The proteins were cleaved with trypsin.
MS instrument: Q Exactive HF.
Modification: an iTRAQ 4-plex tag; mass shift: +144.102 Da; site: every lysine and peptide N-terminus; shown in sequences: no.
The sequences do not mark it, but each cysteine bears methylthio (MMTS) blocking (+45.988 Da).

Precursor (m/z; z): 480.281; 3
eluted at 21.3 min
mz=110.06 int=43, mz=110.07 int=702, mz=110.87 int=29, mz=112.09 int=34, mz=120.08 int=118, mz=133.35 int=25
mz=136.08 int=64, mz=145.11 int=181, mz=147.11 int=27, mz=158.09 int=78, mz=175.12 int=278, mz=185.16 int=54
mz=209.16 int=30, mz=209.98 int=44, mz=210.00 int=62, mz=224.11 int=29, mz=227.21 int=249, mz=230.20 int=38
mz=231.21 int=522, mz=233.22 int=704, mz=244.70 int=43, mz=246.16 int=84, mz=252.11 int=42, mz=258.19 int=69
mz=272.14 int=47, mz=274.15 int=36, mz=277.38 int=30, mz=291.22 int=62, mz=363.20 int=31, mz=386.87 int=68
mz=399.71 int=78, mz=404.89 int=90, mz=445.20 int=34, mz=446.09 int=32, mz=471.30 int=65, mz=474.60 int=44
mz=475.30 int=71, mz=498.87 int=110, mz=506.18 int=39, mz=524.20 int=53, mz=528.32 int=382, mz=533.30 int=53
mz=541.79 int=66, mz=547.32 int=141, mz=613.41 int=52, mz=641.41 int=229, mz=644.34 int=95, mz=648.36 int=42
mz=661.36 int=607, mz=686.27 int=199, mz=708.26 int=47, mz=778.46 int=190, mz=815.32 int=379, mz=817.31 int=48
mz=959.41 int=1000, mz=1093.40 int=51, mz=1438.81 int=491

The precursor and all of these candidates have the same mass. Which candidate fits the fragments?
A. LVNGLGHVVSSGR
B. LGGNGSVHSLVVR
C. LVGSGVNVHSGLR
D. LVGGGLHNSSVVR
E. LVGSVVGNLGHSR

The peptide is LVGGGLHNSSVVR (D).

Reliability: secure, 99%
Peak labels:
m/z 110.07: imm. H
m/z 661.36: y6
m/z 1438.81: p
m/z 528.32: b5
m/z 175.12: y1
m/z 641.41: b6
m/z 778.46: b7
m/z 145.11: cleaved tag
m/z 547.32: y5
m/z 644.34: y6-NH3
m/z 399.71: y7(2+)
m/z 158.09: y1-NH3
m/z 258.19: b1
m/z 541.79: y11(2+)
m/z 471.30: b4
m/z 613.41: a6
m/z 474.60: p-NH3(3+)
m/z 230.20: a1
m/z 112.09: imm. R-NH3